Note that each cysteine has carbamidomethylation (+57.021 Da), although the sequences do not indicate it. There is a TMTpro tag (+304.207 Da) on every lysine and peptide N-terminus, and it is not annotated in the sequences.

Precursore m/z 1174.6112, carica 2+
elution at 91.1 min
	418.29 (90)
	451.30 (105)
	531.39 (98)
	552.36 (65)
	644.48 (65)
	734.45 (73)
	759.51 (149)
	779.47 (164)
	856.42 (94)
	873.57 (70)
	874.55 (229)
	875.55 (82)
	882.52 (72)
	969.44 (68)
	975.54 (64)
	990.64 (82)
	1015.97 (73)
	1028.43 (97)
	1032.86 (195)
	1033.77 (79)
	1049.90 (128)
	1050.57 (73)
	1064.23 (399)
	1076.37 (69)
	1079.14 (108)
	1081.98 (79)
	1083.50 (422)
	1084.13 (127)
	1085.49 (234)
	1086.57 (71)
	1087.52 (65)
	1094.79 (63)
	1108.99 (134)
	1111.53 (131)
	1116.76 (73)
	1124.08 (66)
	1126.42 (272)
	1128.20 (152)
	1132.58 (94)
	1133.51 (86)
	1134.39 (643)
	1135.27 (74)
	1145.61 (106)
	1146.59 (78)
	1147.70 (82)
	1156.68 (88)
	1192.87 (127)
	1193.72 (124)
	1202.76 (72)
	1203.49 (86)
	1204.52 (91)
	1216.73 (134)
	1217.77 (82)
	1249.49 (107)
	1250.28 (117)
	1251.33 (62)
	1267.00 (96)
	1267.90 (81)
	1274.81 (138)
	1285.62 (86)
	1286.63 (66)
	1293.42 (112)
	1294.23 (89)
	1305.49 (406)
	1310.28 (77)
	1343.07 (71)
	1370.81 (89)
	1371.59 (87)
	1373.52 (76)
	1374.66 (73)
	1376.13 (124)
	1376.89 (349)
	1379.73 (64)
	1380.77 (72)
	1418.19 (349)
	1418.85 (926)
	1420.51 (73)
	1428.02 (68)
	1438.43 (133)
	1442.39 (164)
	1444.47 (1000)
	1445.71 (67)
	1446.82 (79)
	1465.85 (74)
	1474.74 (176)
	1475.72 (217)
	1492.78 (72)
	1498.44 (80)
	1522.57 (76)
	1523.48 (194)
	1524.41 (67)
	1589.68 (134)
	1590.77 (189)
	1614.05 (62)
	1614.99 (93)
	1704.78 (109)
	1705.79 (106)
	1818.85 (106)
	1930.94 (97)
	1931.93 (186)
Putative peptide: ILLDDTGLAYICQTYER - 0.90
Mods: only the fixed ones
Calculated monoisotopic mass: 2347.2054 Da
Bonds covered: 10 of 16
From protein: CCR4-NOT transcription complex subunit 9 (CNOT9, Q92600)
Location: 189-205
Precursor neutral mass: 2347.208 Da
Explained peaks: 418.29 b1 | 531.39 b2 | 644.48 b3 | 759.51 b4 | 856.42 y6 | 874.55 b5 | 875.55 b5 13C | 969.44 y7 | 975.54 b6 | 1132.58 y8 | 1145.61 b8 | 1146.59 b8 13C | 1203.49 y9 | 1216.73 b9 | 1217.77 b9 13C | 1379.73 b10 | 1474.74 y12 | 1492.78 b11 | 1589.68 y13 | 1704.78 y14 | 1705.79 y14 13C | 1930.94 y16

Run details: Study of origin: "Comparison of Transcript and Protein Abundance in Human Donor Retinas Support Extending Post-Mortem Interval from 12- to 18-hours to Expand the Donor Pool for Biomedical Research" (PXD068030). The analysed material came from Homo sapiens. The peptides come from proteins digested with trypsin. Mass spectrometer: Orbitrap Eclipse. Fragmentation method: CID. The fragment scans are low resolution (about ±0.5 m/z).